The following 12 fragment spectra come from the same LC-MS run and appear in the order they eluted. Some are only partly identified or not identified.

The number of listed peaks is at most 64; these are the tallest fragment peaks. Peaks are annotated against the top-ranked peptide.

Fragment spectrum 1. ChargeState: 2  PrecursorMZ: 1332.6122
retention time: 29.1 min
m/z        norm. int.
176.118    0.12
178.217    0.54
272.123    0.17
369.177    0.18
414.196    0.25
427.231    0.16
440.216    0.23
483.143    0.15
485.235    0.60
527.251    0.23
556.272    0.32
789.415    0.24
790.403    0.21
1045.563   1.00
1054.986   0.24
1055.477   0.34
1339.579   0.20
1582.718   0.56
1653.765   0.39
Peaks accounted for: y15 (1582.718), y16 (1653.765), y21 2+ (1054.986), b3 (272.123), b5 (414.196), b6 (485.235), b7 (556.272), APAE internal (369.177)
Rank 1: AAEAAAAPAESAAPAAGEEPS(+27.99)KEEGEPK
Est. probability: 0.30
Other possibilities: anything else - 0.70

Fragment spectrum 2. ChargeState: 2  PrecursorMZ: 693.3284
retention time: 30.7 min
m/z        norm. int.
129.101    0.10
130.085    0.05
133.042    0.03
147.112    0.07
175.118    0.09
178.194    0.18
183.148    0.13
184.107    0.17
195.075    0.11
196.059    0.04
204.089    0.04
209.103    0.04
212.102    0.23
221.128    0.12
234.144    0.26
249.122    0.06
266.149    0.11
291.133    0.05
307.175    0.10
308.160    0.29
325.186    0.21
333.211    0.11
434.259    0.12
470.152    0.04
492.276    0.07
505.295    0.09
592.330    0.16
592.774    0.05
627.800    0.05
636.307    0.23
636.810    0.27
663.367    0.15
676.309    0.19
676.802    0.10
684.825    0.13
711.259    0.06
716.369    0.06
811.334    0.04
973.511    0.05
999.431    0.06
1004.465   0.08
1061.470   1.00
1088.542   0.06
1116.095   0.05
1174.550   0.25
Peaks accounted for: y1 (147.112), y2 (234.144), y3 (333.211), y4 (434.259), y5 (505.295), y6 (592.330), y7 (663.367), y11 (1061.470), y12 (1174.550), y13 2+ (636.307), b2 (212.102), b3 (325.186), y1-H2O (129.101), y1-NH3 (130.085), b2-NH3 (195.075), b3-H2O (307.175), b3-NH3 (308.160), a2 (184.107), y13 2+ isotope (636.810)
Rank 1: NPLGDD(-18.01)EASATVSK
Est. probability: 0.40
Other possibilities: NPLGD(-18.01)DEASATVSK - 0.40; anything else - 0.20
Same sequence; the site is what is uncertain.

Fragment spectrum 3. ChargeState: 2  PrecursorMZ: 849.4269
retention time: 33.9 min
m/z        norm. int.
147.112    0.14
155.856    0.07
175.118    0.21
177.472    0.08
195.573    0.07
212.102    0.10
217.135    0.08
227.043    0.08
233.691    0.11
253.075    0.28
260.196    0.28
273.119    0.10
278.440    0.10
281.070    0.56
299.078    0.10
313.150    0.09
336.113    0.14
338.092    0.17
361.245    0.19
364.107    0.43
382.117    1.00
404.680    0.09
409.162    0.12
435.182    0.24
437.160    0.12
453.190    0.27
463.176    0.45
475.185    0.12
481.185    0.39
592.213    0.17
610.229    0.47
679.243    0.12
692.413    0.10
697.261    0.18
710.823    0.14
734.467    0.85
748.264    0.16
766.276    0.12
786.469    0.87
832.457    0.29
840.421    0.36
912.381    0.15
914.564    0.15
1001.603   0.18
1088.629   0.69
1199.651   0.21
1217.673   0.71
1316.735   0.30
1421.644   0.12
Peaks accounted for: y1 (147.112), y2 (260.196), y3 (361.245), y7 (786.469), y8 (914.564), y9 (1001.603), y10 (1088.629), y11 (1217.673), y12 (1316.735), b2 (281.070), b3 (382.117), b4 (481.185), b5 (610.229), b6 (697.261), b8 (912.381), y11-H2O (1199.651), b3-H2O (364.107), b4-H2O (463.176), b5-H2O (592.213), b6-H2O (679.243), b7-H2O (766.276), b13-NH3 (1421.644), b13-H2O 2+ (710.823), a2 (253.075), a4 (453.190), precursor-H2O 2+ (840.421), PN internal (212.102), PNT internal (313.150)
Rank 1: C(+39.99)HTVESSKPNTLTLK
Est. probability: 0.75
Other possibilities: anything else - 0.25

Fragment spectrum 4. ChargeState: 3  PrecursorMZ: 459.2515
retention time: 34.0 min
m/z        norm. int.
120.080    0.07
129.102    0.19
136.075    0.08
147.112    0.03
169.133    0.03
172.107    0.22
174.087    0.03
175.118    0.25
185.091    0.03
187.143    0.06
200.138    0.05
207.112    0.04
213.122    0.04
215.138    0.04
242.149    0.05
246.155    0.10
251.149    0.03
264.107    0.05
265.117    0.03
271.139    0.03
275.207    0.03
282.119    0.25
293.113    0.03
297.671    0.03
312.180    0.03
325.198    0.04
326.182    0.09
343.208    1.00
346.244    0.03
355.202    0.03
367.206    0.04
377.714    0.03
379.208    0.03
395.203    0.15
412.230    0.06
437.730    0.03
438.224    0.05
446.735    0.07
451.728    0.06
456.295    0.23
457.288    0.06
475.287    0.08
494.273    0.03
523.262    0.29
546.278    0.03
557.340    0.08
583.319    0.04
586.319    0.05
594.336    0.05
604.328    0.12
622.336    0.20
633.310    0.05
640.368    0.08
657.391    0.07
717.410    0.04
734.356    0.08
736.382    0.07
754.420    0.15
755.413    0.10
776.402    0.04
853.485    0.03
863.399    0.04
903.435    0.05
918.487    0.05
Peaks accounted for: y1 (175.118), y2 (246.155), y3 (343.208), y3 2+ (172.107), y4 (456.295), y5 (557.340), y6 (640.368), y7 (754.420), y7 2+ (377.714), y8 (853.485), b3 (282.119), b4 (395.203), b5 (523.262), b6 (622.336), b7 (736.382), y3-H2O (325.198), y3-NH3 (326.182), y6-NH3 2+ (312.180), b3-H2O (264.107), b9-NH3 (903.435), b9-H2O 2+ (451.728), a4 (367.206), a6 (594.336), T(-18.01)T internal (185.091), TL-CO internal (187.143), TL internal (215.138), LQ internal (242.149), HL internal (251.149), HLQ internal (379.208)
Rank 1: SGHLQVNT(-18.01)TLPAR
Est. probability: 0.85
Other possibilities: anything else - 0.15
Molecular formula: C59H98N20O18; Cleavages seen: 10 of 12

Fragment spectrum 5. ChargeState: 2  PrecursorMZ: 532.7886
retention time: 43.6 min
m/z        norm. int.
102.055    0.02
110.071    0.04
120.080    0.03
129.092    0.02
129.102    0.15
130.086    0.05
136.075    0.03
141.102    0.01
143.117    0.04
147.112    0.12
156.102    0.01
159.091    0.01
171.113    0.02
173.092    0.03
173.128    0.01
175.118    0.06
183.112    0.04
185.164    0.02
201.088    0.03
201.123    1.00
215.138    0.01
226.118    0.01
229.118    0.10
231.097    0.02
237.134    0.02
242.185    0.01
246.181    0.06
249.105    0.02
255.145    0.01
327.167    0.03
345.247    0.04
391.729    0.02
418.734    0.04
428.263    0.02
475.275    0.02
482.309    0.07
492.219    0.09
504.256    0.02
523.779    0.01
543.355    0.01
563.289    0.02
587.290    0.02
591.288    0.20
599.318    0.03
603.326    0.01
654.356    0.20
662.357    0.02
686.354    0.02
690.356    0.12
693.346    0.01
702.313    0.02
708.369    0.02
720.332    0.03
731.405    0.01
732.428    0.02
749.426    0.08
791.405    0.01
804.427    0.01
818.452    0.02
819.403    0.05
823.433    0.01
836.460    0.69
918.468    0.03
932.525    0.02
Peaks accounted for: y1 (147.112), y2 (246.181), y3 (345.247), y4 (482.309), y7 (749.426), y8 (836.460), y8 2+ (418.734), y9 2+ (475.275), b2 (229.118), b7 (720.332), b8 (819.403), b9 (918.468), y1-H2O (129.102), y1-NH3 (130.086), y8-H2O (818.452), y9-NH3 (932.525), b7-H2O (702.313), a2 (201.123), a8 (791.405), precursor-H2O 2+ (523.779), GI-CO internal (143.117), GI internal (171.113), HV internal (237.134), immonium H (110.071)
Rank 1: DLSD(-18.01)GIHVVK
Est. probability: 0.85
Other possibilities: anything else - 0.15
Molecular formula: C47H77N13O15; Cleavages seen: 7 of 9

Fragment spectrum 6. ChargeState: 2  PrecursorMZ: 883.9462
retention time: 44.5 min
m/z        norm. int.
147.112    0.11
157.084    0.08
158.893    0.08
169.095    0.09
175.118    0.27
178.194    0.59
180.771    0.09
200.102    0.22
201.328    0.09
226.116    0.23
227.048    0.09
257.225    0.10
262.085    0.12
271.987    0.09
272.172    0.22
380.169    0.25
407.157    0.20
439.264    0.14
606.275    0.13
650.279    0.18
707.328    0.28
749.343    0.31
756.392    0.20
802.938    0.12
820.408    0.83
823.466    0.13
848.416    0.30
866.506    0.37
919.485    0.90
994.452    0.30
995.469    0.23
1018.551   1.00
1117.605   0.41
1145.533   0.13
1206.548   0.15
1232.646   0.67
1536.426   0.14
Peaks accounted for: y1 (175.118), y5 (606.275), y6 (707.328), y7 (820.408), y8 (919.485), y9 (1018.551), y10 (1117.605), y11 (1232.646), b4 (407.157), b6 (650.279), b7 (749.343), b8 (848.416)
Rank 1: YGADKDVVVLTS(+27.99)SQTR
Est. probability: 0.35
Other possibilities: YGADKDVVVLTSS(+27.99)QTR - 0.35; YGADKDVVVLTSSQT(+27.99)R - 0.15; anything else - 0.15
Same sequence; the site is what is uncertain.

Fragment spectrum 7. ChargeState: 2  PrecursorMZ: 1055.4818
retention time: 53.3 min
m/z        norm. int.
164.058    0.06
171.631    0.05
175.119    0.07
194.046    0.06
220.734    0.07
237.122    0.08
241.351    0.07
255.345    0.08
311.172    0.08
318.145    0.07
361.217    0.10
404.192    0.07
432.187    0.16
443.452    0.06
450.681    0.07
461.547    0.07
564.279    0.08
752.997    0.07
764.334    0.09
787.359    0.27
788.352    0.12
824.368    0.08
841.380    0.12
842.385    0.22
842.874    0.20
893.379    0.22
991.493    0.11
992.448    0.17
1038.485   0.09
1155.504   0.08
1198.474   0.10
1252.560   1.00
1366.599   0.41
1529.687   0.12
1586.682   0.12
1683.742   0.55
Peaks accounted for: y1 (175.119), y3 (361.217), y6 (764.334), y7 (893.379), y8 (992.448), y9 (1155.504), y10 (1252.560), y11 (1366.599), y12 (1529.687), y13 (1586.682), y14 (1683.742), y14 2+ (842.385), b7-NH3 (564.279), b9-NH3 (841.380), PGY internal (318.145), NPGY internal (432.187)
Rank 1: LAAGNPGYNPYVEC(+57.02)QDSVR
Est. probability: 0.99
Other possibilities: none in contention
Molecular formula: C90H136N26O31S; Cleavages seen: 11 of 18; Termini: one end was not made by the enzyme

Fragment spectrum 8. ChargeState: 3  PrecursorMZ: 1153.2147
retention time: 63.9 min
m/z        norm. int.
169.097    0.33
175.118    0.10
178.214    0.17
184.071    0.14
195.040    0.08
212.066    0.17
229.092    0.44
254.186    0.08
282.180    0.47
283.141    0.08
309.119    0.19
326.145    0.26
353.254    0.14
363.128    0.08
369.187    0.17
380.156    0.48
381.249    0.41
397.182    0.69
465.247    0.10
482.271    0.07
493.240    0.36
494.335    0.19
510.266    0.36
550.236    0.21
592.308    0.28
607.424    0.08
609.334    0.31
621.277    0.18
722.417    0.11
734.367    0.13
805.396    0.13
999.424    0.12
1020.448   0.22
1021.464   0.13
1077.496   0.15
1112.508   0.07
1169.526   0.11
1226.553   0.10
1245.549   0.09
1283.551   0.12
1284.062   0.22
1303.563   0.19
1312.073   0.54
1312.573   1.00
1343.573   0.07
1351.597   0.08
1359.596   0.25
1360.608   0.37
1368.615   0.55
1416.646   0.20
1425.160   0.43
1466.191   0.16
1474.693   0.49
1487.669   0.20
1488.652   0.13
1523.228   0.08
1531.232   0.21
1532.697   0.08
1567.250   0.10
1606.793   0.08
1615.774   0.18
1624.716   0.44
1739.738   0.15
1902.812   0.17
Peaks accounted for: y1 (175.118), y4 (550.236), y5 (621.277), y6 (734.367), y7 (805.396), y12 (1245.549), y13 (1359.596), y14 (1487.669), y15 (1624.716), y16 (1739.738), y17 (1902.812), y18 2+ (1020.448), y21 2+ (1169.526), y22 2+ (1226.553), y23 2+ (1283.551), y24 2+ (1312.073), y25 2+ (1368.615), y26 2+ (1425.160), y27 2+ (1474.693), y28 2+ (1531.232), b2 (229.092), b3 (326.145), b4 (397.182), b5 (510.266), b6 (609.334), b7 (722.417), y24-NH3 2+ (1303.563), y26-NH3 2+ (1416.646), y27-NH3 2+ (1466.191), b2-NH3 (212.066), b3-NH3 (309.119), b4-NH3 (380.156), b5-NH3 (493.240), b6-NH3 (592.308), a4 (369.187), a5 (482.271), PA internal (169.097), PAI internal (282.180), NPA internal (283.141), PAIV internal (381.249), PAIVI internal (494.335), y23 2+ isotope (1284.062), y24 2+ isotope (1312.573), y13 isotope (1360.608)
Rank 1: NNPAIVIIGNNGQIHYDHQND(-18.01)GASQALASC(+57.02)QR
Est. probability: 0.65
Other possibilities: NNPAIVIIGNNGQIHYDHQNDGAS(-18.01)QALASC(+57.02)QR - 0.20; anything else - 0.15
Same sequence; the site is what is uncertain.

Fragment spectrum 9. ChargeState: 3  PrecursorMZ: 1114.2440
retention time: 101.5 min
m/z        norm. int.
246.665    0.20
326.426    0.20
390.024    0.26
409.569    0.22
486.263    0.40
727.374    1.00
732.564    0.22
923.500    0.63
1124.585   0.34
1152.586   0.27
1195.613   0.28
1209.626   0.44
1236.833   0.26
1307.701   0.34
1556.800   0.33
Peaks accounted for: y5 (486.263), y8 (727.374), y10 (923.500), b15 (1556.800), b22 2+ (1152.586), y25-H2O 2+ (1209.626)
Rank 1: MALLQEFASRPLGAAPQAEHQGLPVPGSPGGQK picked at isotope +1
Est. probability: 0.60
Other possibilities: anything else - 0.40

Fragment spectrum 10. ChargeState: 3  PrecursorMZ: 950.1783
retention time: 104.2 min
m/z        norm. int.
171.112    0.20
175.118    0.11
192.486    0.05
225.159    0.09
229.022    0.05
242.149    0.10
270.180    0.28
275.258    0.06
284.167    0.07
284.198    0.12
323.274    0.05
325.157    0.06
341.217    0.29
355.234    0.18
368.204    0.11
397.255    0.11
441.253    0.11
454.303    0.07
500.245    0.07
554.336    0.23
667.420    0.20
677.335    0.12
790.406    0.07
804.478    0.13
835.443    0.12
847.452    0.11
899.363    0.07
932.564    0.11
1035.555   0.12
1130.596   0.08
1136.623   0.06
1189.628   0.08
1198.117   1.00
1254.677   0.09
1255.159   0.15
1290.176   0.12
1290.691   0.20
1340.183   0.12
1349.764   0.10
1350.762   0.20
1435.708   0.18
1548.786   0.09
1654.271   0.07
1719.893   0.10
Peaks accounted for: y1 (175.118), y7 (835.443), y9 (1035.555), y13 (1435.708), y14 (1548.786), y22 2+ (1198.117), y24 2+ (1290.176), b2 (171.112), b3 (270.180), b4 (341.217), b5 (454.303), b8-NH3 (804.478), AVA internal (242.149), VAI internal (284.198), AVAI internal (355.234), PNR internal (368.204), PNRPPD internal (677.335)
Rank 1: VAVAIPNRPPDAVLTD(-18.01)TTSLNQAALYR
Est. probability: 0.20
Other possibilities: VAVAIPNRPPDAVLT(-18.01)DTTSLNQAALYR - 0.05; VAVAIPNRPPDAVLTDT(-18.01)TSLNQAALYR - 0.05; VAVAIPNRPPDAVLTDTT(-18.01)SLNQAALYR - 0.05; anything else - 0.65
Same sequence; the site is what is uncertain.

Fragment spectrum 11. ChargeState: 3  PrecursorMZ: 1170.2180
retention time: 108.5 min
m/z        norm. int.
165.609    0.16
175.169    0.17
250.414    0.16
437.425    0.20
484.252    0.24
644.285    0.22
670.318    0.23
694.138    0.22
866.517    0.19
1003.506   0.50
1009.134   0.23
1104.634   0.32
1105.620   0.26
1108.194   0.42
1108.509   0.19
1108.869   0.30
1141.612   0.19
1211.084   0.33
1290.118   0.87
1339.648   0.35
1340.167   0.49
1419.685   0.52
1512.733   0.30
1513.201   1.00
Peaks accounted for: y9 (1104.634), y17 2+ (1003.506), y20 2+ (1211.084), y22 2+ (1290.118), y23 2+ (1339.648), y24 2+ (1419.685), y25 2+ (1512.733), b6 (670.318), PSLW internal (484.252), PSLWC(+57.02) internal (644.285)
Rank 1: ADPSLWC(+57.02)VSAWNDNGKEQMVDASRPELLYR picked at isotope +1
Est. probability: 0.60
Other possibilities: anything else - 0.40

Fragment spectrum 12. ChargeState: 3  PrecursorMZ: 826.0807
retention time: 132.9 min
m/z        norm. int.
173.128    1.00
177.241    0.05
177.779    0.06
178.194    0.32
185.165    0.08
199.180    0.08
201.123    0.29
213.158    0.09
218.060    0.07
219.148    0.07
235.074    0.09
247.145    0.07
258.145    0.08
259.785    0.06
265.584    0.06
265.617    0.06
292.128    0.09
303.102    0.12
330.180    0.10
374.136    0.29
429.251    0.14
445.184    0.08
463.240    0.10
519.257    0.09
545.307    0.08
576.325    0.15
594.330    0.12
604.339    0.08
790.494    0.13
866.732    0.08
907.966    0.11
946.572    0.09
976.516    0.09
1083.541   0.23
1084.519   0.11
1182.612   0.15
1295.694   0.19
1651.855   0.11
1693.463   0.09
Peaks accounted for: y9 (1083.541), y10 (1182.612), y11 (1295.694), b2 (201.123), y2-NH3 (258.145), a2 (173.128), AYG internal (292.128)
Rank 1: TVEDFAYGANILVNHLDESLQK
Est. probability: 0.90
Other possibilities: none in contention
Molecular formula: C110H170N28O37; Cleavages seen: 4 of 21; Termini: one end was not made by the enzyme

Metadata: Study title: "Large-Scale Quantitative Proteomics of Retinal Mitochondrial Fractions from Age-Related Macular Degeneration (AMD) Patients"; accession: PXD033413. In terms of species, the sample is from Homo sapiens. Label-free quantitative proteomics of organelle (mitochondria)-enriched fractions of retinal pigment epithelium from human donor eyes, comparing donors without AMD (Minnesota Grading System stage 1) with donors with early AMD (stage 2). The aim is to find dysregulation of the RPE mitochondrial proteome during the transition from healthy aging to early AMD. Recorded for this sample: material: retinal pigment epithelium, organelle-enriched fraction; clinical group: no AMD (Minnesota Grading System stage 1). The digesting enzyme was trypsin. Spectrometer: Orbitrap Fusion Lumos.